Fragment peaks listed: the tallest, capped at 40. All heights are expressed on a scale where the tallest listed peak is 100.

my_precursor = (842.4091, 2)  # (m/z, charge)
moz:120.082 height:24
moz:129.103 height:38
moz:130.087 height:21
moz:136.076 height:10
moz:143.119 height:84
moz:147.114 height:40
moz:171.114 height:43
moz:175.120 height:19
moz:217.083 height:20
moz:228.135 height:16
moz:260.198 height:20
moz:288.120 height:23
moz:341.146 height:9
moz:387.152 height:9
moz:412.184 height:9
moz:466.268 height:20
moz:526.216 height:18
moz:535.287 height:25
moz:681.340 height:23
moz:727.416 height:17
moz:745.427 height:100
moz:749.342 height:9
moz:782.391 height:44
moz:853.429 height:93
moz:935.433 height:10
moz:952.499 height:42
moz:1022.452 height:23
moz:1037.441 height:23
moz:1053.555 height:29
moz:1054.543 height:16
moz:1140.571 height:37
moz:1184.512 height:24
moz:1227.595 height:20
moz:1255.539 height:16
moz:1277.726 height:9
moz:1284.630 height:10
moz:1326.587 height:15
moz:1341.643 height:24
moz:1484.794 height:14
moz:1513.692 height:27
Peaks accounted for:
y(1) +K: 147.11
y(2) +I: 260.20
y(5) +C[+57.0215]NF: 681.34
y(6) +T: 782.39
y(7) +A: 853.43
y(8) +V: 952.50
y(9) +T: 1053.56
y(10) +S: 1140.57
y(11) +S: 1227.60
y(12) +G: 1284.63
y(13) +G: 1341.64
y(15) +GD: 1513.69
b(2) +AV: 171.11
b(3) +G: 228.14
y(1)-H2O: 129.10
y(1)-NH3: 130.09
a(2): 143.12
imm. F: 120.08
Leading candidate: AVGDGGSSTVATC[+57.0215]NFIK - 99%
Formula: C70H114N20O26S | Monoisotopic mass: 1682.7934 Da | Matched intensity: 59% | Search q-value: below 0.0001 | Measured neutral mass: 1682.804 Da | Residues the ladder does not order: A1-V2, C13-F15

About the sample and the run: Sample species: Arabidopsis thaliana. Sample conditions: strain: Col-0; genotype: wild type; material: seedlings (cotyledons); treatment: lincomycin; time: 6 days after sowing; extract: soluble protein fraction. The proteins were cleaved with trypsin. For these measurements the instrument was Q Exactive.